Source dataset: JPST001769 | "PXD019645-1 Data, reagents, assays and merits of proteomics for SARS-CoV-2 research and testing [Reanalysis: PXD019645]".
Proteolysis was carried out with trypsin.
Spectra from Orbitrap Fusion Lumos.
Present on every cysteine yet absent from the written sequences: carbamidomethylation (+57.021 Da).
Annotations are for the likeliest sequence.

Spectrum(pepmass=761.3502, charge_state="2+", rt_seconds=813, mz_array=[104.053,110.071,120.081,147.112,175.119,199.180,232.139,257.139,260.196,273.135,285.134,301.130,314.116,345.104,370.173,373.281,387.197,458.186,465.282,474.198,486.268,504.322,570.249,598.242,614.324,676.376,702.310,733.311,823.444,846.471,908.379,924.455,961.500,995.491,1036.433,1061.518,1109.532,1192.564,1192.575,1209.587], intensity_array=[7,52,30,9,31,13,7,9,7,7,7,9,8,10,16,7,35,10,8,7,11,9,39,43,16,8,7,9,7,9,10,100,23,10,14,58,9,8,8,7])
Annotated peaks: y1 +R (175.119); y3 +PD (387.197); y4 +V (486.268); y5 +Q (614.324); y7 +YF (924.455); y8 +H (1061.518); b3 +[-17.0265]-QAM (314.116); b5 +FH (598.242); b7 +YF (908.379); b8 +Q (1036.433); y3-17 (370.173); a5 (570.249); int. FH-28 (257.139); int. HY-28 (273.135); int. FH (285.134); int. HY (301.130); M immonium (104.053); H immonium (110.071); F immonium (120.081)
Match: [-17.0265]-QAMFHYFQVPDR
Est. probability: 99%
Lower-ranked matches: none in contention
Mods: cyclisation to pyroglutamate on the N-terminus
Backbone bonds with an ion: 7 of 11
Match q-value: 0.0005
Order not shown by the fragments: Q1-M3, Y6-F7, P10-D11